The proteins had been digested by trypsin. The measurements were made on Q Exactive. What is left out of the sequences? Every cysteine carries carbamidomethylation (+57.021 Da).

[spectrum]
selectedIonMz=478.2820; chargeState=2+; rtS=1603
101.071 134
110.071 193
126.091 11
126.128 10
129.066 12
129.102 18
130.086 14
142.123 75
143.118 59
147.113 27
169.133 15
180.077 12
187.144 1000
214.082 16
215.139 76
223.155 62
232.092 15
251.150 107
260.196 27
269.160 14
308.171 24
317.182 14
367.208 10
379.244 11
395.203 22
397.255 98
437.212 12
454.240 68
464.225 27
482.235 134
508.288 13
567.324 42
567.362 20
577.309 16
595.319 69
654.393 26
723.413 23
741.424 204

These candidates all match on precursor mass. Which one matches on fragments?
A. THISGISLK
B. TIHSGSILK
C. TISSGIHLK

C (TISSGIHLK). Matched b and y ions per candidate: 2 for A, 4 for B and 7 for C.

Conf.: almost certain, 99%
Peaks accounted for: 187.144 -> a2; 741.424 -> y7; 110.071 -> Imm-H; 251.150 -> IH internal; 397.255 -> y3; 215.139 -> b2; 223.155 -> IH-CO internal; 147.113 -> y1; 260.196 -> y2; 654.393 -> y6; 308.171 -> GIH internal; 723.413 -> y7-H2O; 395.203 -> SGIH internal; 567.362 -> y5; 129.102 -> y1-H2O; 214.082 -> SSG-H2O internal; 232.092 -> SSG internal; 130.086 -> y1-NH3; 379.244 -> y3-H2O